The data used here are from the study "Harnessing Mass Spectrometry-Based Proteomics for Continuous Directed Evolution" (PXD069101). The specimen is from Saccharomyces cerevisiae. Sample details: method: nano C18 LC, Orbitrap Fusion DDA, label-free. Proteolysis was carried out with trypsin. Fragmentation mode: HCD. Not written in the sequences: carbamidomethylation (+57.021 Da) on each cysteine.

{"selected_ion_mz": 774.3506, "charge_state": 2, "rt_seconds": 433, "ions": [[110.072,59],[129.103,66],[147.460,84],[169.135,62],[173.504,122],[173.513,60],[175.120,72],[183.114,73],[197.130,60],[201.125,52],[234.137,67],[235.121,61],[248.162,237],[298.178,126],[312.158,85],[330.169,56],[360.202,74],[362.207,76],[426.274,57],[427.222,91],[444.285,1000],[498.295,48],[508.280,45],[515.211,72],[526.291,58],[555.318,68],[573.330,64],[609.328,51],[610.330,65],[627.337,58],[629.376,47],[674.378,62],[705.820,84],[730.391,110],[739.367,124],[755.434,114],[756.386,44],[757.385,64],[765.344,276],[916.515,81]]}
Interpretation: HPNDEDIHTANER
Certainty: 0.90
Modifications: none; Chemical formula: C62H94N22O25; Error: +6.8 ppm; Bonds covered: 3 of 12; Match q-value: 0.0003; Measured neutral mass: 1546.687 Da; Order taken from the database: N3-E12
Peak labels: 175.120 y1, 705.820 y12²⁺, 235.121 b2, 765.344 parent-H2O²⁺, 110.072 immonium H